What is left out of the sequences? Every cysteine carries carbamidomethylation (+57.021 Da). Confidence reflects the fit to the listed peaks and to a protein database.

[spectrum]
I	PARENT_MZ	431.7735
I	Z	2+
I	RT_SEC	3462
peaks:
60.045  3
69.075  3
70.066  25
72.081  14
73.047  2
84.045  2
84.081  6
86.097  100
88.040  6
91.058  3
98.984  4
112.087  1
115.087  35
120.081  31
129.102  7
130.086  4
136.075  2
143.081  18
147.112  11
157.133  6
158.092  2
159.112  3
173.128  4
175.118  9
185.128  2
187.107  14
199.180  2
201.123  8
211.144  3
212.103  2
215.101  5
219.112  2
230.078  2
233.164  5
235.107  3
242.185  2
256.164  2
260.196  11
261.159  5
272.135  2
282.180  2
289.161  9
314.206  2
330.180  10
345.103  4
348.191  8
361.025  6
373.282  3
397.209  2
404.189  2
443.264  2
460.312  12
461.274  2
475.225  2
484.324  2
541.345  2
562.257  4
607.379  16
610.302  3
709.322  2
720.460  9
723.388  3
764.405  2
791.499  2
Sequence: AAIFSLLK
Reliability: tentative, 50%
Runners-up: AALFSLLK, tentative, 50%
I/L variants: identical fragment masses.
Observed mass: 861.532 Da
Fragment annotation, assuming the first:
mz,ion
60.045,imm S
84.081,imm K-NH3
86.097,imm L/I
115.087,a2
120.081,imm F
129.102,y1-H2O
130.086,y1-NH3
143.081,b2
147.112,y1
157.133,internal-AI-CO
173.128,internal-SL-CO
185.128,internal-AI
201.123,internal-SL
233.164,internal-IF-CO
235.107,internal-FS
242.185,y2-H2O
256.164,b3
260.196,y2
261.159,internal-IF
314.206,internal-SLL
330.180,internal-IFS-H2O
348.191,internal-IFS
373.282,y3
460.312,y4
461.274,internal-IFSL
607.379,y5
720.460,y6
791.499,y7
Another precursor seems to contribute: DVLSVAFSADNR, 3+, precursor 431.89. Ions: y1 175.118, b2 215.101, y2 289.161, y3 404.189, y4 475.225, y5 562.257, y6 709.322

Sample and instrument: organism=Phaeodactylum tricornutum. The sample: material: cells. The proteins were cleaved with trypsin. These spectra were measured on Q Exactive Plus.